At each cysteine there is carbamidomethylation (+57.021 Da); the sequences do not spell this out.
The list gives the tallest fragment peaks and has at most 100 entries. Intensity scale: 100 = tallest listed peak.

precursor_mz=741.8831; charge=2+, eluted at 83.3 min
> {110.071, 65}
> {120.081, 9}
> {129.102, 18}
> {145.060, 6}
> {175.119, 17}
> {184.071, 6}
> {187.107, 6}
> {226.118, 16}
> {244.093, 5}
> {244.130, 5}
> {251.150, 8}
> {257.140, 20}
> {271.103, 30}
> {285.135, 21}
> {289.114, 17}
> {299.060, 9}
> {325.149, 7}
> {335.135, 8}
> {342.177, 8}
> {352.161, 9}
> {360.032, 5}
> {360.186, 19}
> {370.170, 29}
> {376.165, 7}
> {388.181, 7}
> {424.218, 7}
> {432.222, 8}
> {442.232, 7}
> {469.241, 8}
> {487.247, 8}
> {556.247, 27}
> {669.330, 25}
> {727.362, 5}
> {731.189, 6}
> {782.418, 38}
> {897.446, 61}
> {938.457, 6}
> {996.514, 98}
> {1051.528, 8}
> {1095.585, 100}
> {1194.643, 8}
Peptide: GSGSVVVDLLYW[+31.9898]R (0.90)
Mods: dioxidation on W12; Chemical formula: C67H103N17O21; Calculated monoisotopic mass: 1481.7514 Da; Intensity explained: 69%; Backbone bonds with an ion: 9 of 12; Protein: Isoform B of Reticulon-4 (Rtn4, Q99P72-5); Location: 164-176; Organism: Mus musculus; Observed mass: 1481.752 Da; Residues whose order the peaks leave open: G1-S2, G3-S4, Y11-W12
Explained peaks: 1095.585 -> y8; 996.514 -> y7; 897.446 -> y6; 782.418 -> y5; 271.103 -> b4-H2O; 370.170 -> b5-H2O; 556.247 -> y3; 669.330 -> y4; 360.186 -> a5; 289.114 -> b4; 175.119 -> y1; 226.118 -> GSV-H2O internal; 469.241 -> b6-H2O; 1194.643 -> y9; 487.247 -> b6; 388.181 -> b5; 376.165 -> y2-NH3; 145.060 -> b2; 184.071 -> b3-H2O; 187.107 -> SV internal; 244.130 -> GSV internal

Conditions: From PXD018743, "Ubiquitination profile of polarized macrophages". organism=Mus musculus. The protein sample was treated with trypsin for digestion. Instrument: Q Exactive (fragmentation by HCD).